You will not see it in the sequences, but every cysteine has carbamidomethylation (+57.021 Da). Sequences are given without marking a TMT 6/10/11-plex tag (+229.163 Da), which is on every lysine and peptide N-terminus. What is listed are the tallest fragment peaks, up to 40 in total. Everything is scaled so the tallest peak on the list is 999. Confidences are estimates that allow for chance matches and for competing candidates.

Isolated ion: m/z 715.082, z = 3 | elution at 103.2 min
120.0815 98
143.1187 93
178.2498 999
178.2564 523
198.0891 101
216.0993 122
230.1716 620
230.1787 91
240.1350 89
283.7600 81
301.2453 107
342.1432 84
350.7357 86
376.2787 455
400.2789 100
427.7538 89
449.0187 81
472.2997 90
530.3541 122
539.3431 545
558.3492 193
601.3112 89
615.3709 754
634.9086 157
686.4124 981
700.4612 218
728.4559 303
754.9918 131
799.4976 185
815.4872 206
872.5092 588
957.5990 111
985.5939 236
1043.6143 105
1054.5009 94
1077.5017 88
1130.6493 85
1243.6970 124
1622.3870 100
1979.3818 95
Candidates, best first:
1. VAGTGISGLGSNTIFYK - 99%
Chemical formula: C92[13C]8H161N21[15N]2O28
Calculated monoisotopic mass: 2142.2090 Da
Cleavages seen: 12 of 16
From protein: Uncharacterized protein (Dhaf_3332, B8G2K0)
Residues: 298-314
Protein's organism: Desulfitobacterium hafniense
Interpreted peaks: 120.0815 (immonium F), 198.0891 (int. NT-H2O), 216.0993 (int. NT), 230.1716 (intact tag), 301.2453 (a1), 376.2787 (y1), 400.2789 (b2), 530.3541 (a4), 539.3431 (y2), 558.3492 (b4), 615.3709 (b5), 686.4124 (y3), 700.4612 (a6), 728.4559 (b6), 799.4976 (y4), 815.4872 (b7), 872.5092 (b8), 957.5990 (a9), 985.5939 (b9), 1243.6970 (b12)

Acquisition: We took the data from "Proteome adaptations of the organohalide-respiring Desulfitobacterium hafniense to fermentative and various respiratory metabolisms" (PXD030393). Material from Desulfitobacterium hafniense DCB-2 was analysed. The sample: strain: DCB-2; material: cells; extract: OFF-Gel peptide fraction; fraction: 12. Cleavage enzyme: trypsin. Fragmentation by HCD; spectra measured on Orbitrap Fusion Lumos.